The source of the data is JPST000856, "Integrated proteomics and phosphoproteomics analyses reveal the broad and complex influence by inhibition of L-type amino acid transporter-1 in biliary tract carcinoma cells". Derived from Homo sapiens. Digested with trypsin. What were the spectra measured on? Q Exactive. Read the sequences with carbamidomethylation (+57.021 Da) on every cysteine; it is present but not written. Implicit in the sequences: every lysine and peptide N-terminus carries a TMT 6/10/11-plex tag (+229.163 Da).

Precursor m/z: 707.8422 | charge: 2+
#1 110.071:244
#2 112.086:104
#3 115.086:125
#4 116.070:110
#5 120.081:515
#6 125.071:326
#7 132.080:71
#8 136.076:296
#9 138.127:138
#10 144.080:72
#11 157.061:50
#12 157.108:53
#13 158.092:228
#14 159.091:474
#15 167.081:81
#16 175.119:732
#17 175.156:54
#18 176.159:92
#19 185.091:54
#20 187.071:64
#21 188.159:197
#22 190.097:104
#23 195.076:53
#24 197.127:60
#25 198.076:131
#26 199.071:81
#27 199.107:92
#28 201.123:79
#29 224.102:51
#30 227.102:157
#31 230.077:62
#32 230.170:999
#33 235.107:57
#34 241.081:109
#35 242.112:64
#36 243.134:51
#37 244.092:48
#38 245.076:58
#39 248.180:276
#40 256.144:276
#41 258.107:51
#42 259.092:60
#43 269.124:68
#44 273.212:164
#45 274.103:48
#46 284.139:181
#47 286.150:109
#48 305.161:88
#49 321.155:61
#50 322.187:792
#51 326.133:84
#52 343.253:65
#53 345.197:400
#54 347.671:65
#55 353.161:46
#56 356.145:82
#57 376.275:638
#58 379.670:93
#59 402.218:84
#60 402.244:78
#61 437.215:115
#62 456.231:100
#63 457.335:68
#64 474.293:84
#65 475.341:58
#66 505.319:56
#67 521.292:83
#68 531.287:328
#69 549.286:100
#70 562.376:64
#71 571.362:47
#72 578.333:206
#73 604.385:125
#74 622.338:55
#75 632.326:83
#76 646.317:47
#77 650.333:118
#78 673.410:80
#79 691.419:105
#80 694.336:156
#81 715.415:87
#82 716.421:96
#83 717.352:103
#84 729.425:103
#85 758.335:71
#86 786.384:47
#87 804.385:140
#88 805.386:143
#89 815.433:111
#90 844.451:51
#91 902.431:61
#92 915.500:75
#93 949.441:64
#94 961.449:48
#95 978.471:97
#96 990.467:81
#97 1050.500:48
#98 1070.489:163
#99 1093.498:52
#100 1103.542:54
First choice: N(deam)GFTVNDDFR (confidence 99%)
Modifications: deamidation on N1
Precursor mass error: -2.0 ppm
Share of listed intensity explained: 35%
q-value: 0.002
Source protein: UBX domain-containing protein 2A (UBXN2A, P68543)
Residues: 70-79
Observed mass: 1413.670 Da
Order not fixed by the main ion series: V5-D7
Assigned peaks:
| m/z | ion |
|---|---|
| 112.086 | Imm-R-NH3 |
| 120.081 | Imm-F |
| 157.108 | y1-H2O |
| 158.092 | y1-NH3 |
| 175.119 | y1 |
| 230.170 | intact tag |
| 305.161 | y2-NH3 |
| 322.187 | y2 |
| 345.197 | b1 |
| 402.218 | b2 |
| 437.215 | y3 |
| 521.292 | a3 |
| 549.286 | b3 |
| 622.338 | a4 |
| 632.326 | b4-H2O |
| 650.333 | b4 |
| 961.449 | b7-NH3 |
| 978.471 | b7 |
| 1070.489 | y9 |
| 1093.498 | b8 |